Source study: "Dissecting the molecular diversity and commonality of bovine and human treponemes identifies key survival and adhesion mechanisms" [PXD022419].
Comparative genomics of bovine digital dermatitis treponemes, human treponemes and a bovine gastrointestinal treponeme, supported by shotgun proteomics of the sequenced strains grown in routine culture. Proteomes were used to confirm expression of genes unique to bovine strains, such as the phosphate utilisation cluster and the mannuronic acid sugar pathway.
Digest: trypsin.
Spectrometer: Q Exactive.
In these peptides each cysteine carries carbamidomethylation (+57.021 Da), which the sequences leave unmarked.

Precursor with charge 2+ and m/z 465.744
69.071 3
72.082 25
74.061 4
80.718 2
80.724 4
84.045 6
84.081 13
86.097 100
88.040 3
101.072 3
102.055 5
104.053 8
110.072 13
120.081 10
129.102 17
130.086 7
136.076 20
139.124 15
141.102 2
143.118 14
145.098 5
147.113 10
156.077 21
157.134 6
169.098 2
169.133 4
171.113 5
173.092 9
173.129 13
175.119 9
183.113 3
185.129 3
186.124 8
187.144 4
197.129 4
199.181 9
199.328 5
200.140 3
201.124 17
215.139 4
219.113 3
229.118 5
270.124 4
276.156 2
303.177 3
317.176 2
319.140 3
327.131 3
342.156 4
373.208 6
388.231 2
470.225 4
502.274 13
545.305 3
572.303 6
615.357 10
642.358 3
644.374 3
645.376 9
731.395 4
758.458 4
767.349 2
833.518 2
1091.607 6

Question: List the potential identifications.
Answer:
#1 EWINNVR [probable]

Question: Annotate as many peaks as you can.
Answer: 72.082 is V immonium, 84.045 is E-H2O immonium, 86.097 is L/I immonium, 102.055 is a1, 175.119 is y1, 388.231 is y3, 502.274 is y4, 615.357 is y5